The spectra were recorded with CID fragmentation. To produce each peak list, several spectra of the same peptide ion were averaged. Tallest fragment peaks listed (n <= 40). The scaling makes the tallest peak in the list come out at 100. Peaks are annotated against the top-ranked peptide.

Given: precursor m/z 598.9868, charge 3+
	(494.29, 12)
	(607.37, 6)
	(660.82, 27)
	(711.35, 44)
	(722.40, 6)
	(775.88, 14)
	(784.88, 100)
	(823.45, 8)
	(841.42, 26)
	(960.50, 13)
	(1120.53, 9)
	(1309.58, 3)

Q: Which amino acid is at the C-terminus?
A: K, lysine.

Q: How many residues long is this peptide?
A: It has 15 residues.

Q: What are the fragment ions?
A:
494.29,y_4
607.37,y_5 +L
722.40,y_6 +D
823.45,y_7 +T
960.50,y_8 +H
1120.53,y_9 +C[Carbamidomethyl]
660.82,y_11++ +SI
711.35,y_12++ +T
784.88,y_13++ +F
841.42,y_14++ +L
775.88,y_13-H2O++

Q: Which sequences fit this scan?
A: LLFTSIC[Carbamidomethyl]HTDLSFLK - 0.99

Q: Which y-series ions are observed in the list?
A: y4, y5, y6, y7, y8, y9, y11, y12, y13 and y14.

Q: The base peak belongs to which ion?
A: m/z 784.88 is due to y_13++, that is, the last 13 residues (FTSICHTDLSFLK), charge 2+.